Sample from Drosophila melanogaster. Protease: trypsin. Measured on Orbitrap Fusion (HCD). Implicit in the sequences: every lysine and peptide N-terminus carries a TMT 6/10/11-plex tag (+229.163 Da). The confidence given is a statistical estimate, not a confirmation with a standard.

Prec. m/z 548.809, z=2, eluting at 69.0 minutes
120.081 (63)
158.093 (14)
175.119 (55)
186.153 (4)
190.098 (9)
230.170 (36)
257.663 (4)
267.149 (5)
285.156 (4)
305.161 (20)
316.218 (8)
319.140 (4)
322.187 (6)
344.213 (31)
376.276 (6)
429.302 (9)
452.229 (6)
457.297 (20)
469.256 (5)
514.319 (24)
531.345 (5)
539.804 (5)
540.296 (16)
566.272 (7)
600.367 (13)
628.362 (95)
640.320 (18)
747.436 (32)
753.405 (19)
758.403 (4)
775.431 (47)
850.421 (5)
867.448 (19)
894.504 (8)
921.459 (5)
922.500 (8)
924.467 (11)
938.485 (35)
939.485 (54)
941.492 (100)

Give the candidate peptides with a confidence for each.
1) NLGNFFR	99%

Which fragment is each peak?
b4: 628.362
imm. F: 120.081
y1: 175.119
b5: 775.431
whole tag: 230.170
a5: 747.436
b1: 344.213
b3: 514.319
b2: 457.297
y2-NH3: 305.161
y6: 753.405
y5: 640.320
p-NH3++: 540.296
y1-NH3: 158.093
a4: 600.367
a2: 429.302
b6: 922.500
a1: 316.218
a6: 894.504
y4-NH3: 566.272
y2: 322.187
y3-NH3: 452.229
y3: 469.256
p-H2O++: 539.804
b5-NH3: 758.403
internal LGN: 285.156
internal GNF: 319.140